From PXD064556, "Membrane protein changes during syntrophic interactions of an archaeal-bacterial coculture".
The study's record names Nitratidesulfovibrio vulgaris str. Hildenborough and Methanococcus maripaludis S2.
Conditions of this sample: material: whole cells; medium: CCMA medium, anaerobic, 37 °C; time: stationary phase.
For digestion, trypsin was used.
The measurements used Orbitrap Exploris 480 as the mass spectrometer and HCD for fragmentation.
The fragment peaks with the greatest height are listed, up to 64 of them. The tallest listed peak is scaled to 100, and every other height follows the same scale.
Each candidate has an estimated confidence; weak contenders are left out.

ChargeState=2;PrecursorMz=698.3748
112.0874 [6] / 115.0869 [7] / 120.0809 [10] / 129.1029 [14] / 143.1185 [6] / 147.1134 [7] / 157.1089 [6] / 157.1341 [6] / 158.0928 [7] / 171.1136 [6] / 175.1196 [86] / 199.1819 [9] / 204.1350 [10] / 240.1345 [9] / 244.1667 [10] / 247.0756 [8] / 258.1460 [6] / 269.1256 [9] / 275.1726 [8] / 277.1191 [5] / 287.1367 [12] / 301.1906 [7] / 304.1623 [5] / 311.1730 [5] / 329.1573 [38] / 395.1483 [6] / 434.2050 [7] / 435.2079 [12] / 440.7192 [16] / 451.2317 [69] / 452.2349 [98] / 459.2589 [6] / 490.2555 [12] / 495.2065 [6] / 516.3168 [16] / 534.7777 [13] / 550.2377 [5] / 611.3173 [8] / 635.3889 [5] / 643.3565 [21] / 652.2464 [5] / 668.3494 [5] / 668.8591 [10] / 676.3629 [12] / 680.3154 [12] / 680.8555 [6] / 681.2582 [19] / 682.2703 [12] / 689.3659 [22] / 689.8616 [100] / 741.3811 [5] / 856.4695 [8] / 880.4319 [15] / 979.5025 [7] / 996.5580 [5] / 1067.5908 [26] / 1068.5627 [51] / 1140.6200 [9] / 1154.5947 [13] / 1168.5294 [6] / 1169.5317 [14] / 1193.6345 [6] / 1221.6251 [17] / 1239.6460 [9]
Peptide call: RGDAHTIEVLER
Reliability: high
Close rivals: none in contention
Elemental formula: C58H98N20O20; Error: +6.0 ppm; Bonds covered: 7 of 11; Protein match: Conserved archaeal protein (MMP0141, Q6M0X7); Residues: 128-139; Precursor neutral mass: 1394.735 Da
Assignments:
112.0874 [6] Imm-R-NH3 / 115.0869 [7] none / 120.0809 [10] none / 129.1029 [14] none / 143.1185 [6] none / 147.1134 [7] none / 157.1089 [6] y1-H2O / 157.1341 [6] none / 158.0928 [7] y1-NH3 / 171.1136 [6] none / 175.1196 [86] y1 / 199.1819 [9] none / 204.1350 [10] none / 240.1345 [9] none / 244.1667 [10] none / 247.0756 [8] none / 258.1460 [6] none / 269.1256 [9] none / 275.1726 [8] none / 277.1191 [5] none / 287.1367 [12] y2-NH3 / 301.1906 [7] none / 304.1623 [5] y2 / 311.1730 [5] none / 329.1573 [38] b3 / 395.1483 [6] none / 434.2050 [7] none / 435.2079 [12] none / 440.7192 [16] b8²⁺ / 451.2317 [69] none / 452.2349 [98] none / 459.2589 [6] none / 490.2555 [12] b9²⁺ / 495.2065 [6] none / 516.3168 [16] y4 / 534.7777 [13] none / 550.2377 [5] none / 611.3173 [8] b11²⁺ / 635.3889 [5] none / 643.3565 [21] none / 652.2464 [5] none / 668.3494 [5] none / 668.8591 [10] none / 676.3629 [12] none / 680.3154 [12] none / 680.8555 [6] none / 681.2582 [19] none / 682.2703 [12] none / 689.3659 [22] prec-H2O²⁺ / 689.8616 [100] prec-NH3²⁺ / 741.3811 [5] none / 856.4695 [8] none / 880.4319 [15] b8 / 979.5025 [7] b9 / 996.5580 [5] y8 / 1067.5908 [26] y9 / 1068.5627 [51] none / 1140.6200 [9] none / 1154.5947 [13] none / 1168.5294 [6] none / 1169.5317 [14] none / 1193.6345 [6] a11 / 1221.6251 [17] b11 / 1239.6460 [9] y11